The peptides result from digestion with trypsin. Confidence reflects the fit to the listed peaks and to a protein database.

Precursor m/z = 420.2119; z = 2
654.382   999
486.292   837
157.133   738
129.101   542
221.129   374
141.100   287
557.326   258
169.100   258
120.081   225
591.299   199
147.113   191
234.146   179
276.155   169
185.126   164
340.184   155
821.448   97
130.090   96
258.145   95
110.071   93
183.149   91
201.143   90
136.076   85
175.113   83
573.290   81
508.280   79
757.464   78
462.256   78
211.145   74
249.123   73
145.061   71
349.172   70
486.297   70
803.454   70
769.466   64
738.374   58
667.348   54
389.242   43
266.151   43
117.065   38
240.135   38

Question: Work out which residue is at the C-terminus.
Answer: Residue: lysine (K).

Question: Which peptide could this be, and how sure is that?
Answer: TFELDSK, 99%

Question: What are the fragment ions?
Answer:
m/z 120.081: immonium F
m/z 129.101: y1-18
m/z 147.113: y1
m/z 221.129: a2
m/z 234.146: y2
m/z 249.123: b2
m/z 349.172: y3
m/z 462.256: y4
m/z 573.290: y5-18
m/z 591.299: y5
m/z 738.374: y6

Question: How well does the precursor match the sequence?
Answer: Calculated m/z: 420.2109; error: +2.4 ppm.

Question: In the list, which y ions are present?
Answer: y1, y2, y3, y4, y5 and y6.

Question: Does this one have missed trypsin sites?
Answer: No.

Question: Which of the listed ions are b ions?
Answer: b2.